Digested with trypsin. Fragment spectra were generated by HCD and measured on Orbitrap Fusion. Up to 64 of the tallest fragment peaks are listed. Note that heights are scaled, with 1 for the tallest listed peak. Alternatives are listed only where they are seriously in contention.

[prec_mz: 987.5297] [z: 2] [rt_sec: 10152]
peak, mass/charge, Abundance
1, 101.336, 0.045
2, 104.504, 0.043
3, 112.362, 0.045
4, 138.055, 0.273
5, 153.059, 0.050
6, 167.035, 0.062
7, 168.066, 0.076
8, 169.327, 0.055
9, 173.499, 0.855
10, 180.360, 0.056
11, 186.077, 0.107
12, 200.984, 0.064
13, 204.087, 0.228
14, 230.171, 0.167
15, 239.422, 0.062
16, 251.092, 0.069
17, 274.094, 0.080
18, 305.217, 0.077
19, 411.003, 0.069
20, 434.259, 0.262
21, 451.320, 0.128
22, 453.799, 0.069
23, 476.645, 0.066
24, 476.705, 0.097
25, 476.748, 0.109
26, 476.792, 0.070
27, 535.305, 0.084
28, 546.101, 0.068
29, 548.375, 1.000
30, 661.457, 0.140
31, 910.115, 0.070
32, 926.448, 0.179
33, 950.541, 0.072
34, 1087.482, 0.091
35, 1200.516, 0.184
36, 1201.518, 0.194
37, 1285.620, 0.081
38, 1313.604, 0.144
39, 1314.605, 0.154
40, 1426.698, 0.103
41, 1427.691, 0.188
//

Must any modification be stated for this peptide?
Yep: a TMTpro tag on the N-terminus, carbamidomethylation on C6 and a TMTpro tag on K11.

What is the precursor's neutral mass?
It comes to 1973.045 Da, via (m/z − 1.00728) × 2.

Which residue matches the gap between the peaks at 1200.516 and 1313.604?
A difference of 113.088 is observed; it matches leucine or isoleucine (L/I), residue mass 113.084.

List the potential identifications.
(tmtpro)-ETFEDC(cam)NLLPK(tmtpro) (99%)

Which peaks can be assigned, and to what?
whole tag (305.217), b1 (434.259), y1 (451.320), b2 (535.305), y2 (548.375), y3 (661.457), b5 (926.448), b7 (1200.516), b7 isotope (1201.518), b8 (1313.604), b8 isotope (1314.605), b9 (1426.698)

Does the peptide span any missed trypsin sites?
No missed sites.

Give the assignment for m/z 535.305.
The peak at m/z 535.305 is the ion b2, which here means the first 2 residues (ET), charge 1+.

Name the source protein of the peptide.
Asparagine synthetase [glutamine-hydrolyzing] (Asns, Q61024), residues 450 to 460.

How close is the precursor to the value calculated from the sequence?
The calculated m/z comes out at 987.5285, for an error of +1.2 ppm.